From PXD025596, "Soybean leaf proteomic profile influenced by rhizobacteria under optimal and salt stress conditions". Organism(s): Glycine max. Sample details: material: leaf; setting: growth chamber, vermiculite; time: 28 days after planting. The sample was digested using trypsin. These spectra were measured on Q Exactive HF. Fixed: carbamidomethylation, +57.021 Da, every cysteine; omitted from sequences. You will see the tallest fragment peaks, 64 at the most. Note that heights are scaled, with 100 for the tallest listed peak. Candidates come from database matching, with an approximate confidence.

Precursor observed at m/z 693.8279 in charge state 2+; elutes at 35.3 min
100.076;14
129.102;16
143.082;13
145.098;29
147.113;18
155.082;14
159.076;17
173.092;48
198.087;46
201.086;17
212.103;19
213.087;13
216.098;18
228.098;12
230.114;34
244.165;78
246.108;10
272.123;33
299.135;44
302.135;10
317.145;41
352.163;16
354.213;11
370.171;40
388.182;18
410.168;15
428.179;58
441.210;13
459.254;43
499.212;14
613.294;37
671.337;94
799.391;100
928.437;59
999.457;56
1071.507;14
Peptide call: ATGSAAEGAPDSQPK (confidence 99%)
Modifications: none; Chemical formula: C56H91N17O24; Calculated monoisotopic mass: 1385.6423 Da; Intensity explained: 84%; Cleavages seen: 10 of 14; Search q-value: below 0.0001; Species: Glycine max; Measured neutral mass: 1385.641 Da
Assigned peaks:
y1-H2O+	129.10
internal-AA	143.08
a2+	145.10
y1+	147.11
b2-H2O+	155.08
internal-TG	159.08
b2+	173.09
internal-SQ-H2O	198.09
internal-AE	201.09
b3-H2O+	212.10
internal-PD	213.09
internal-SQ	216.10
internal-TGS-H2O	228.10
b3+	230.11
y2+	244.17
internal-TGS	246.11
internal-AAE	272.12
b4-H2O+	299.14
b4+	317.15
y3-H2O+	354.21
b5-H2O+	370.17
b5+	388.18
internal-PDSQ	428.18
b6-H2O+	441.21
y4+	459.25
y6+	671.34
y8+	799.39
y9+	928.44